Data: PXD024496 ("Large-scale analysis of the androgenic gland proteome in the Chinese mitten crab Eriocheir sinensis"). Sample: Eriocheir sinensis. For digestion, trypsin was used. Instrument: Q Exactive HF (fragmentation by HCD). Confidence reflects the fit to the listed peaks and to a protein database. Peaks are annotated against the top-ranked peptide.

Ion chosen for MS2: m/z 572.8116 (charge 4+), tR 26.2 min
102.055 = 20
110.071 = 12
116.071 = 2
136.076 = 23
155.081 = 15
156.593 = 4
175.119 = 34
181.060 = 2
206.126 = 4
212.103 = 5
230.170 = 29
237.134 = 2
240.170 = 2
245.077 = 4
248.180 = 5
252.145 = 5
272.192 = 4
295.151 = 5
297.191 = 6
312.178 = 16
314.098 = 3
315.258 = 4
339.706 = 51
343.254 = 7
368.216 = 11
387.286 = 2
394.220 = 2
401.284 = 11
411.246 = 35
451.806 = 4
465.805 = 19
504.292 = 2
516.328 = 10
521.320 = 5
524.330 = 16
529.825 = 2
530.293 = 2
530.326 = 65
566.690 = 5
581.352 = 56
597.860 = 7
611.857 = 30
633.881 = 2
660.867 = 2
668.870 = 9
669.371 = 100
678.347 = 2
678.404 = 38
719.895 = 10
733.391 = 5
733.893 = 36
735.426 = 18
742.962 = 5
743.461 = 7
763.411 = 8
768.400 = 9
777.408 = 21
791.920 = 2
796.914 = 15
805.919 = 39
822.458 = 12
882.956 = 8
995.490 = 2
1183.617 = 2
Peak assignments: 175.119 = y1 | 312.178 = y2 | 156.593 = y2^2 | 411.246 = y3 | 206.126 = y3^2 | 524.330 = y4 | 581.352 = y5 | 678.404 = y6 | 339.706 = y6^2 | 735.426 = y7 | 368.216 = y7^2 | 822.458 = y8 | 343.254 = b1 | 401.284 = b3^2 | 465.805 = b4^2 | 530.326 = b5^2 | 611.857 = b6^2 | 669.371 = b7^2 | 733.893 = b8^2 | 777.408 = b9^2 | 805.919 = b10^2 | 882.956 = b12^2 | 295.151 = y2-NH3 | 394.220 = y3-NH3 | 521.320 = b5-H2O^2 | 768.400 = b9-H2O^2 | 796.914 = b10-H2O^2 | 315.258 = a1 | 763.411 = precursor^3 | 155.081 = int GP | 212.103 = int GPG | 237.134 = int VH | 245.077 = int DE | 504.292 = int PGIVH | 102.055 = imm(E) | 110.071 = imm(H) | 136.076 = imm(Y) | 230.170 = tag ion
Candidate: [TMT6plex]-ITK[TMT6plex]EEYDESGPGIVHR
How sure: 99%
Other candidates: none
Mods: a TMT 6/10/11-plex tag on the N-terminus and a TMT 6/10/11-plex tag on K3
Molecular formula: C95[13C]8H164N24[15N]2O32
Monoisotopic mass: 2287.2214 Da
Mass error: -1.8 ppm
Backbone bonds with an ion: 14 of 15
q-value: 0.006
Source protein: Skeletal muscle actin 1 (ActSK1, A0A0B5J9E4)
Position in protein: 358-373
Observed mass: 2287.217 Da
Specificity: one end was not made by the enzyme